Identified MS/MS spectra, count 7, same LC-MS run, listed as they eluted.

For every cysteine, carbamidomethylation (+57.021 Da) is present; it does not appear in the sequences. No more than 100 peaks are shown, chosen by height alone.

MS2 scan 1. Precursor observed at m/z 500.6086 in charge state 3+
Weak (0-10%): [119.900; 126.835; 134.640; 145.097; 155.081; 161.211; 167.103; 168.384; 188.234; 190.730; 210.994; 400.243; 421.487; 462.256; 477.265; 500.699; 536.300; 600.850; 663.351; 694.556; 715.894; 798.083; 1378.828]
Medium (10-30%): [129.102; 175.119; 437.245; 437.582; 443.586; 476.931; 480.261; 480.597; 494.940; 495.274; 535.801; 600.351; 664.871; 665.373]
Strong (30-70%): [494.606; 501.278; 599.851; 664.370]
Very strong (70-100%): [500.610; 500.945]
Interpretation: ATEKMKTRELHR
Match probability: 90%
Elemental formula: C62H110N22O19S
Precursor mass error: +0.1 ppm
Matched intensity: 76%
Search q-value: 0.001
Organism: Homo sapiens
Fragment annotation: 145.10 a2; 155.08 b2-H2O; 175.12 y1; 476.93 y11+++; 477.27 y11+++ 13C; 494.61 p-H2O+++; 494.94 p-H2O+++ 13C; 495.27 p-H2O+++ 13C2; 500.61 p+++; 500.95 p+++ 13C; 501.28 p+++ 13C2; 535.80 y8++; 536.30 y4-H2O; 599.85 y9++; 600.35 y9++ 13C; 600.85 y9++ 13C2; 663.35 b11++; 664.37 y10++; 664.87 y10++ 13C; 665.37 y10++ 13C2

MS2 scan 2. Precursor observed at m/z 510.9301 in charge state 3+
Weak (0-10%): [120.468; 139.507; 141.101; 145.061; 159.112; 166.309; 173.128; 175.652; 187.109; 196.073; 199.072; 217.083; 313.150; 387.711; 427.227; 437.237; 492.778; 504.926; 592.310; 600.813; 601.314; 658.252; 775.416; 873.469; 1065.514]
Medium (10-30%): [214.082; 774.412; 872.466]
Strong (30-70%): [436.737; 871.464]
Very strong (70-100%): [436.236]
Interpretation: GSSVESLPPTSEGKR
Match probability: 90%
Elemental formula: C63H107N19O25
Precursor mass error: -0.1 ppm
Matched intensity: 90%
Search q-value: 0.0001
Organism: Homo sapiens
Fragment annotation: 145.06 b2; 159.11 int(SV-CO); 187.11 int(SV); 199.07 int(ES-H2O); 214.08 b3-H2O; 217.08 int(ES); 313.15 b4-H2O; 387.71 y7++; 427.23 y8-H2O++; 436.24 y8++; 436.74 y8++ 13C; 437.24 y8++ 13C2; 492.78 y9++; 504.93 p-H2O+++; 600.81 y11++; 601.31 y11++ 13C; 774.41 y7; 775.42 y7 13C; 871.46 y8; 872.47 y8 13C; 873.47 y8 13C2

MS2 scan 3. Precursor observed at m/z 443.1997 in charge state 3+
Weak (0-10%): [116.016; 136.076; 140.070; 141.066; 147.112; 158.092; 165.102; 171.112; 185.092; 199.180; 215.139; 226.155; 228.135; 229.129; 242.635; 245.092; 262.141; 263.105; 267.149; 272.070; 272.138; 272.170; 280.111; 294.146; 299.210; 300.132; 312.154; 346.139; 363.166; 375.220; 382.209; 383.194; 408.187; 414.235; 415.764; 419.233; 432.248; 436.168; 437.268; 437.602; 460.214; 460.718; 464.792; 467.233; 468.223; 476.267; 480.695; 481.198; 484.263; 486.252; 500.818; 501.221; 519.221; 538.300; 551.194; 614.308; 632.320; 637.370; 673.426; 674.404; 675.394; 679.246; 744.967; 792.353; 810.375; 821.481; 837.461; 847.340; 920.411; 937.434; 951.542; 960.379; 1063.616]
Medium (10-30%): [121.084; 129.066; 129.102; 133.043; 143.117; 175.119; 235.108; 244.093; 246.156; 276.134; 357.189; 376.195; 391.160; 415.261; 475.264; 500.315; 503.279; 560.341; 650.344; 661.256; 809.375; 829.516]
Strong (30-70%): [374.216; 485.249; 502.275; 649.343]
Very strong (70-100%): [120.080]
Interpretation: GADFQCFQQAR
Match probability: 99%
Elemental formula: C56H82N18O18S
Precursor mass error: -0.2 ppm
Matched intensity: 56%
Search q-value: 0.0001
Organism: Homo sapiens
Fragment annotation: 120.08 imm. F; 121.08 imm. F 13C; 129.07 b2; 133.04 imm. C(cam); 158.09 y1-NH3; 175.12 y1; 229.13 y2-NH3; 235.11 int(DF-CO); 244.09 b3; 246.16 y2; 263.11 int(DF); 276.13 int(FQ); 357.19 y3-NH3; 363.17 a4; 374.22 y3; 375.22 y3 13C; 391.16 b4; 436.17 int(FQC); 484.26 y4-H2O; 485.25 y4-NH3; 486.25 y4-NH3 13C; 502.28 y4; 503.28 y4 13C; 519.22 b5; 551.19 int(DFQC); 632.32 y5-NH3; 649.34 y5; 650.34 y5 13C; 679.25 b6; 792.35 y6-NH3; 809.38 y6; 810.38 y6 13C; 920.41 y7-NH3; 937.43 y7

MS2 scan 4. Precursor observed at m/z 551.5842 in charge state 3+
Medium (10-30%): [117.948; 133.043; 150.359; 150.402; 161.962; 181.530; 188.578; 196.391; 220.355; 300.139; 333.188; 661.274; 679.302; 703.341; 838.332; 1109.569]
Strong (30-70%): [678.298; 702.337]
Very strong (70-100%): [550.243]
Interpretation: MPAMLTGLCQGCGTR
Match probability: 90%
Elemental formula: C65H113N21O21S4
Precursor mass error: +0.3 ppm
Matched intensity: 50%
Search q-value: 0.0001
Organism: Homo sapiens
Fragment annotation: 133.04 imm. C(cam); 300.14 b3; 333.19 y3; 661.27 y6-NH3; 678.30 y6; 679.30 y6 13C; 702.34 b7; 703.34 b7 13C; 838.33 y7

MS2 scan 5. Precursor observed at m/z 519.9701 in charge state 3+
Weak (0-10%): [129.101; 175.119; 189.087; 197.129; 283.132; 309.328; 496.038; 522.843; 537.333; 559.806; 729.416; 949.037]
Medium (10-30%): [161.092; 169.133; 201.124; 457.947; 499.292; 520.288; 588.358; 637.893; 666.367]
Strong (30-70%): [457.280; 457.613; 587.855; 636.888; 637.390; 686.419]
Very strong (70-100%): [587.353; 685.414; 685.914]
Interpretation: TSPVTARTLETLIR
Match probability: 90%
Elemental formula: C67H120N20O22
Precursor mass error: -0.1 ppm
Matched intensity: 87%
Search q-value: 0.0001
Organism: Homo sapiens
Fragment annotation: 161.09 a2; 169.13 int(PV-CO); 175.12 y1; 189.09 b2; 197.13 int(PV); 201.12 int(VT); 457.28 y12+++; 457.61 y12+++ 13C; 457.95 y12+++ 13C2; 587.35 y10++; 587.86 y10++ 13C; 588.36 y10++ 13C2; 636.89 y11++; 637.39 y11++ 13C; 637.89 y11++ 13C2; 685.41 y12++; 685.91 y12++ 13C; 686.42 y12++ 13C2

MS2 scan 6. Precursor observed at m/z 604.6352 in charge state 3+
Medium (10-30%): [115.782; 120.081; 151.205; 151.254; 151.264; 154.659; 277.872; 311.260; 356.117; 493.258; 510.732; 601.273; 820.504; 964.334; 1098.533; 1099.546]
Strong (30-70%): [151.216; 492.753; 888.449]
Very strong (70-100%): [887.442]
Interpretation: QQIACIGGPPNICLDR
Match probability: 90%
Elemental formula: C75H126N24O24S2
Precursor mass error: +1.1 ppm
Matched intensity: 51%
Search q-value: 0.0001
Organism: Homo sapiens
Fragment annotation: 492.75 y8++; 493.26 y8++ 13C; 601.27 b5; 887.44 y7; 888.45 y7 13C; 1098.53 y10

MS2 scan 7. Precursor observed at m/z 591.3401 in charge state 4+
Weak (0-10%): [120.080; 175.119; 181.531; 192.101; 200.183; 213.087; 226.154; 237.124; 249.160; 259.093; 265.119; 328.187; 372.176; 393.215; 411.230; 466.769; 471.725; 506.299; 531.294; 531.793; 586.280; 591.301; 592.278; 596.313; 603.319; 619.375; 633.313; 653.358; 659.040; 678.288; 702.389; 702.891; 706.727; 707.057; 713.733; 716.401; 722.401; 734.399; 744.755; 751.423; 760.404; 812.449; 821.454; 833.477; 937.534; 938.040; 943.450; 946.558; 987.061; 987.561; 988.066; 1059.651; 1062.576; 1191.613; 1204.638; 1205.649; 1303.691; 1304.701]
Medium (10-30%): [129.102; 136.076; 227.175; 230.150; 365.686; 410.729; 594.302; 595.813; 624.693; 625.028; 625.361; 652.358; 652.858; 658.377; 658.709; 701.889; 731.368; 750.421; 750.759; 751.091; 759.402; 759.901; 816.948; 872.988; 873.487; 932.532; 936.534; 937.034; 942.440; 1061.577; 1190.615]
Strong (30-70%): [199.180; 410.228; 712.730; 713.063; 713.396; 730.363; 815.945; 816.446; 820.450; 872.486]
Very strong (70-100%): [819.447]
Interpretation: ILYTKILDVLEEIPKNAAYR
Match probability: 99%
Elemental formula: C110H180N26O31
Precursor mass error: +0.2 ppm
Matched intensity: 82%
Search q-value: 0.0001
Organism: Homo sapiens
Fragment annotation: 136.08 imm. Y; 175.12 y1; 199.18 a2; 200.18 a2 13C; 226.15 int(PK); 227.18 b2; 230.15 int(TK); 237.12 int(YT-CO); 259.09 int(EE); 265.12 int(YT); 328.19 int(LDV); 372.18 int(LEE); 393.22 int(YTK); 410.23 y7++; 410.73 y7++ 13C; 411.23 y7++ 13C2; 466.77 y8++; 506.30 int(LYTK); 531.29 y9++; 531.79 y9++ 13C; 594.30 y5; 595.81 y10++; 596.31 y10++ 13C; 619.38 b5; 624.69 y16+++; 625.03 y16+++ 13C; 625.36 y16+++ 13C2; 652.36 y11++; 652.86 y11++ 13C; 653.36 y11++ 13C2; 658.38 y17+++; 658.71 y17+++ 13C; 659.04 y17+++ 13C2; 701.89 y12++; 702.39 y12++ 13C; 702.89 y12++ 13C2; 712.73 y18+++; 713.06 y18+++ 13C; 713.40 y18+++ 13C2; 713.73 y18+++ 13C3; 722.40 y6; 750.42 y19+++; 750.76 y19+++ 13C; 751.09 y19+++ 13C2; 751.42 y19+++ 13C3; 759.40 y13++; 759.90 y13++ 13C; 760.40 y13++ 13C2; 815.95 y14++; 816.45 y14++ 13C; 816.95 y14++ 13C2; 819.45 y7; 820.45 y7 13C; 821.45 y7 13C2; 872.49 y15++; 872.99 y15++ 13C; 873.49 y15++ 13C2; 932.53 y8; 936.53 y16++; 937.03 y16++ 13C; 937.53 y16++ 13C2; 938.04 y16++ 13C3; 987.06 y17++; 987.56 y17++ 13C; 988.07 y17++ 13C2; 1059.65 b9; 1061.58 y9; 1062.58 y9 13C; 1190.62 y10; 1191.61 y10 13C; 1303.69 y11; 1304.70 y11 13C

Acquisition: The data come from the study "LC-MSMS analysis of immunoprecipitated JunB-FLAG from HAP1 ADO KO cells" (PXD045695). The sample originates from Homo sapiens. The study asks whether N-terminal cysteine proteins are acetylated by NatA or oxidised by the oxygen-sensing enzyme ADO. Here, FLAG-tagged JunB was immunoprecipitated from ADO knockout HAP1 cells treated with control siRNA or siRNA against NAA10 or NAA20, with two biological replicates each. The JunB N-terminal acetylation status was then determined by LC-MS/MS. Experimental condition: strain: HAP1; material: cells; genotype: ADO knockout, transfected with JUNB-FLAG plasmid; health: chronic myelogenous leukemia derived cell line; treatment: non-targeting control siRNA; dose: 25 nM siRNA; medium: IMDM; extract: JUNB-FLAG immunoprecipitation (Flag-Trap), Arg-C digest. For these measurements the instrument was Orbitrap Eclipse and fragmentation was done by HCD.